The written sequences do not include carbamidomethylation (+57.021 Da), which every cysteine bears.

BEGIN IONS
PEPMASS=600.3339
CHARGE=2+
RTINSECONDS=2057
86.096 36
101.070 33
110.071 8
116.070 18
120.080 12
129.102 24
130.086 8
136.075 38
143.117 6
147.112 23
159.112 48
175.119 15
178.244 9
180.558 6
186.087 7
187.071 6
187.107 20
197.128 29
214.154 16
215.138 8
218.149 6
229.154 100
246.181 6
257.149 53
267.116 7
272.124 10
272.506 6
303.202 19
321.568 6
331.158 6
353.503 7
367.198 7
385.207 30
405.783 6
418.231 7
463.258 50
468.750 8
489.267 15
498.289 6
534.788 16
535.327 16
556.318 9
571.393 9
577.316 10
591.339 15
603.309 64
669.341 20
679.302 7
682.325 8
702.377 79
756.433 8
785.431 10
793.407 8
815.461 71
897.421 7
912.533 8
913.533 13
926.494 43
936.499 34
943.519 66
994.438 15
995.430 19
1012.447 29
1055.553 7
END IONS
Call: LE(me)QLVNADGVK
Assignment confidence: 0.90
Formula: C52H90N14O18; Calculated monoisotopic mass: 1198.6558 Da; Error: -2.1 ppm; Cleavages seen: 9 of 10; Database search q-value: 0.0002
Fragment assignments: [(147.112, "y1+"), (246.181, "y2+"), (303.202, "y3+"), (418.231, "y4+"), (489.267, "y5+"), (603.309, "y6+"), (702.377, "y7+"), (815.461, "y8+"), (943.519, "y9+"), (257.149, "b2+"), (385.207, "b3+"), (498.289, "b4+"), (129.102, "y1-H2O+"), (130.086, "y1-NH3+"), (926.494, "y9-NH3+"), (463.258, "y9-H2O++"), (534.788, "y10-H2O++"), (367.198, "b3-H2O+"), (229.154, "a2+"), (186.087, "int. NA"), (187.071, "int. AD"), (272.124, "int. E(me)Q"), (86.096, "L/I immonium"), (101.070, "Q immonium")]

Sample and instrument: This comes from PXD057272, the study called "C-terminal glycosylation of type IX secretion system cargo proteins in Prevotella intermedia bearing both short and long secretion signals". The biological material was derived from Prevotella intermedia ATCC 25611 = DSM 20706. Digestion of the proteins employed trypsin. Acquisition details: instrument Orbitrap Fusion Lumos, fragmentation HCD.